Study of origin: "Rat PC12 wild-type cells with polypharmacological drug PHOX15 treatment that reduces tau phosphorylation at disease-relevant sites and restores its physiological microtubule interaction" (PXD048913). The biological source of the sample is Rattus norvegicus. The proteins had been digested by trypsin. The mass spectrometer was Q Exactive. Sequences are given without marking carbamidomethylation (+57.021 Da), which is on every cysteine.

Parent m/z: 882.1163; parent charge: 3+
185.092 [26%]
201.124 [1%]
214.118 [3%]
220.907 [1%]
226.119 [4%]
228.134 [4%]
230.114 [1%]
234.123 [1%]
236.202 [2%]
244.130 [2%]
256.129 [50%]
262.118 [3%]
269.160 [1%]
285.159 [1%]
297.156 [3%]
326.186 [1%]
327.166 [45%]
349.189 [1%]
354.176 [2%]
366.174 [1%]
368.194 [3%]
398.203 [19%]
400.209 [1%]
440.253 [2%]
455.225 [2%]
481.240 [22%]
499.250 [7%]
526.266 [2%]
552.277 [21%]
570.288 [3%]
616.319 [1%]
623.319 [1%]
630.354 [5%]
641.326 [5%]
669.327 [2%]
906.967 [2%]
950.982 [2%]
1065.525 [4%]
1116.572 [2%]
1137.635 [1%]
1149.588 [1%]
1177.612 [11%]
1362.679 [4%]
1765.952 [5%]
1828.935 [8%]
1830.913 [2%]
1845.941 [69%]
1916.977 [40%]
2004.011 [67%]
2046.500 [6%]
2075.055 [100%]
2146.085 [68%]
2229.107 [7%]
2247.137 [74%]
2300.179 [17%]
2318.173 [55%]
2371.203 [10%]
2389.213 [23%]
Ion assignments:
| m/z | ion |
|---|---|
| 1845.941 | y(15) |
| 1916.977 | y(16) +A |
| 2004.011 | y(17) +S |
| 2075.055 | y(18) +A |
| 2146.085 | y(19) +A |
| 2247.137 | y(20) +T |
| 2318.173 | y(21) +A |
| 2389.213 | y(22) +A |
| 185.092 | b(2) +(ac)-AA |
| 256.129 | b(3) +A |
| 327.166 | b(4) +A |
| 398.203 | b(5) +A |
| 499.250 | b(6) +T |
| 570.288 | b(7) +A |
| 641.326 | b(8) +A |
| 2229.107 | y(20)-H2O |
| 2300.179 | y(21)-H2O |
| 2371.203 | y(22)-H2O |
| 481.240 | b(6)-H2O |
| 552.277 | b(7)-H2O |
| 623.319 | b(8)-H2O |
| 228.134 | a(3) |
| 201.124 | int. LS |
| 214.118 | int. AAA |
| 226.119 | int. PQ |
| 230.114 | int. AAS |
| 244.130 | int. AAT |
| 297.156 | int. APQ |
| 354.176 | int. PQQ |
Best match: (ac)-AAAAATAASAPQQLSDEELFSQLRR, probability 90%
Calculated monoisotopic mass: 2643.3253 Da
Error: +0.7 ppm
Bond coverage: 9 of 24
Protein: Inner nuclear membrane protein Man1 (Lemd3, A0A8I6GK62)
Organism: Rattus norvegicus
Order taken from the database: A1-A2, P11-R25